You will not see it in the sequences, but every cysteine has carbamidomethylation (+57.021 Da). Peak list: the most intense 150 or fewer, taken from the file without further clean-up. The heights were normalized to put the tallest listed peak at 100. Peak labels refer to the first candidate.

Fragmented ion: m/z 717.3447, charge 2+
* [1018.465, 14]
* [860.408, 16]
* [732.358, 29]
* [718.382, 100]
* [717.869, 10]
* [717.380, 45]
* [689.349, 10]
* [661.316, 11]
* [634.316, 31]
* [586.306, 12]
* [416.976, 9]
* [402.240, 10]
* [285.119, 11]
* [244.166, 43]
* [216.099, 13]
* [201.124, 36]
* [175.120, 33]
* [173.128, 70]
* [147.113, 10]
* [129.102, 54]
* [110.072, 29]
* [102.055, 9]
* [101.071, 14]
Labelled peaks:
101.07,immonium Q
129.10,y1-H2O
147.11,y1
173.13,a2
201.12,b2
216.10,int(TN)
244.17,y2
402.24,y4
661.32,y7
732.36,y8
860.41,y9
1018.47,y11
Candidate: SITNSAQAGSDGTPK
Certainty: high, 99%
Other possibilities: n/a
PTMs: none | Calculated mass: 1432.6794 Da | Precursor mass error: -3.2 ppm | Bond coverage: 8 of 14 | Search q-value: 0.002 | Precursor neutral mass: 1432.675 Da | Order taken from the database: S1-I2, T3-N4, S5-A6, G9-D11, G12-T13

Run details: Biological source: Dreissena polymorpha. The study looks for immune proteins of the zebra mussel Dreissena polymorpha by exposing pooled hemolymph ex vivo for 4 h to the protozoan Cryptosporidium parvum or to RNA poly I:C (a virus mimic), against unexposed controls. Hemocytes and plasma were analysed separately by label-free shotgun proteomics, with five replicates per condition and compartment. The digesting enzyme was trypsin. The instrument in this experiment was Q Exactive HF.